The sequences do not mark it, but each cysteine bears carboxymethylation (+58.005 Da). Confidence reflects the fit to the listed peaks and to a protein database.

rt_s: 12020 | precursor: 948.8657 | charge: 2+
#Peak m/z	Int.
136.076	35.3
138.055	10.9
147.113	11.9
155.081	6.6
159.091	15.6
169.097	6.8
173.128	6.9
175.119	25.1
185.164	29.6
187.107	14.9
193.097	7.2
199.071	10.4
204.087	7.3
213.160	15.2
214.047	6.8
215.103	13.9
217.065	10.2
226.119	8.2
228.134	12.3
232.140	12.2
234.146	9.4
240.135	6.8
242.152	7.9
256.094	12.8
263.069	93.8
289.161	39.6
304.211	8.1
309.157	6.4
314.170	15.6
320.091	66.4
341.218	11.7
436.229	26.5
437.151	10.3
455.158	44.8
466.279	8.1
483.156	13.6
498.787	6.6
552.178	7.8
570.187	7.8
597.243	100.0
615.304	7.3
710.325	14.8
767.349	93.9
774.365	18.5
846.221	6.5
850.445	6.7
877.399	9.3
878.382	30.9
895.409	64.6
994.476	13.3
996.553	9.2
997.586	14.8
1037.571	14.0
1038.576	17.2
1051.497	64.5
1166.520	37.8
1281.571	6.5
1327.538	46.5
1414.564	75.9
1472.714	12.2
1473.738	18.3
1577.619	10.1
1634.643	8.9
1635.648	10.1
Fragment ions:
| m/z | ion |
|---|---|
| 175.119 | y1 +R |
| 232.140 | y2 +G |
| 289.161 | y3 +G |
| 436.229 | y4 +F |
| 597.243 | y5 +C |
| 710.325 | y6 +I |
| 767.349 | y7 +G |
| 895.409 | y8 +Q |
| 994.476 | y9 +V |
| 1051.497 | y10 +G |
| 1166.520 | y11 +D |
| 1327.538 | y12 +C |
| 1414.564 | y13 +S |
| 1577.619 | y14 +Y |
| 1634.643 | y15 +G |
| 263.069 | b2 +M(ox)D |
| 320.091 | b3 +G |
| 483.156 | b4 +Y |
| 570.187 | b5 +S |
| 846.221 | b7 +CD |
| 878.382 | y8-NH3 |
| 199.071 | b2-CH4SO |
| 256.094 | b3-CH4SO |
| 552.178 | b5-H2O |
| 455.158 | a4 |
| 228.134 | int. VQ |
| 136.076 | immonium Y |
| 1635.648 | y15 13C |
Proposed sequence: M(ox)DGYSCDGVQGICFGGR (very strong)
Modifications: oxidation on M1
Molecular formula: C76H113N21O30S3
Calculated mass: 1895.7124 Da
Share of listed intensity explained: 71%
Backbone bonds with an ion: 15 of 16
Protein: ADAM metallopeptidase domain 22 (ADAM22, A0A8I4A427)
Residues: 582-598
Precursor neutral mass: 1895.717 Da
Order not shown by the fragments: M1-D2

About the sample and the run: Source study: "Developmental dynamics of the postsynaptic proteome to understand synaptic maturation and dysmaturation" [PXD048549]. Organisms in this study: Callithrix jacchus and Mus musculus. Protease: trypsin. How were the spectra acquired? On Q Exactive HF-X, using HCD.